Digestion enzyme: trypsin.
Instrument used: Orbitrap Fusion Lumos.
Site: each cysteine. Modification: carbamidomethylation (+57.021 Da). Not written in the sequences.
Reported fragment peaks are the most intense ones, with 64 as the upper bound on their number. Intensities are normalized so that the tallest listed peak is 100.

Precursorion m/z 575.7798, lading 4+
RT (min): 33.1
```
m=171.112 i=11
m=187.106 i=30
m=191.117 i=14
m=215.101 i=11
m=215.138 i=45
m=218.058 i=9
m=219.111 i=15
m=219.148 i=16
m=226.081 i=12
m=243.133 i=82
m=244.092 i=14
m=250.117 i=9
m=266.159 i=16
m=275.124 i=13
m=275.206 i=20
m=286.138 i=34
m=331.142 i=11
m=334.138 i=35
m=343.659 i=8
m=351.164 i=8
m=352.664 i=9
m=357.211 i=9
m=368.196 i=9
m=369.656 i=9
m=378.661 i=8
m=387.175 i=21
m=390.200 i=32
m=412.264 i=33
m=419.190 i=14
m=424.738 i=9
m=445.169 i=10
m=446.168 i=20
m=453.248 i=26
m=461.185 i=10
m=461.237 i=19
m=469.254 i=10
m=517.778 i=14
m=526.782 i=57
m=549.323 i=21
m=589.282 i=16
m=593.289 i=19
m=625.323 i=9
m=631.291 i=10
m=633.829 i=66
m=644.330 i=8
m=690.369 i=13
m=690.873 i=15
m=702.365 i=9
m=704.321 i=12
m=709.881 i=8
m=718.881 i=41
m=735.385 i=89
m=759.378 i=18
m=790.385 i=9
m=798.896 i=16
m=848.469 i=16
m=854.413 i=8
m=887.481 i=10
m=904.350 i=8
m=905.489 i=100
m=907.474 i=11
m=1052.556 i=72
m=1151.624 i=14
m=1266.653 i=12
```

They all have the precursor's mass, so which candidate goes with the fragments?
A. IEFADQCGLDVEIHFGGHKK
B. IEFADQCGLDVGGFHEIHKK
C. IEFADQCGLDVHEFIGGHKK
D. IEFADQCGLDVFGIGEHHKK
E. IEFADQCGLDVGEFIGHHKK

Answer: D, IEFADQCGLDVFGIGEHHKK. The b and y ion matches total 14 for A, 14 for B, 14 for C, 21 for D and 15 for E.

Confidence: 0.99
Matched peaks: 171.112 int. GL, 187.106 int. DV-CO, 191.117 int. FA-CO, 215.101 int. DV, 215.138 a2+, 218.058 int. CG, 219.111 int. FA, 243.133 b2+, 244.092 int. DQ, 266.159 int. HK, 275.124 int. HH, 275.206 y2+, 286.138 int. GLD, 331.142 int. CGL, 334.138 int. FAD, 368.196 y6++, 390.200 b3+, 412.264 y3+, 419.190 int. DVFG, 424.738 y7++, 446.168 int. CGLD, 453.248 y8++, 461.185 int. GEHH, 461.237 b4+, 517.778 y9-H2O++, 526.782 y9++, 549.323 y4+, 633.829 y11++, 690.369 y12++, 690.873 y12++ 13C, 704.321 b6+, 709.881 y13-H2O++, 718.881 y13++, 735.385 y6+, 790.385 y14-NH3++, 798.896 y14++, 848.469 y7+, 854.413 y15-NH3++, 887.481 y8-H2O+, 904.350 b8-NH3+, 905.489 y8+, 1052.556 y9+, 1151.624 y10+, 1266.653 y11+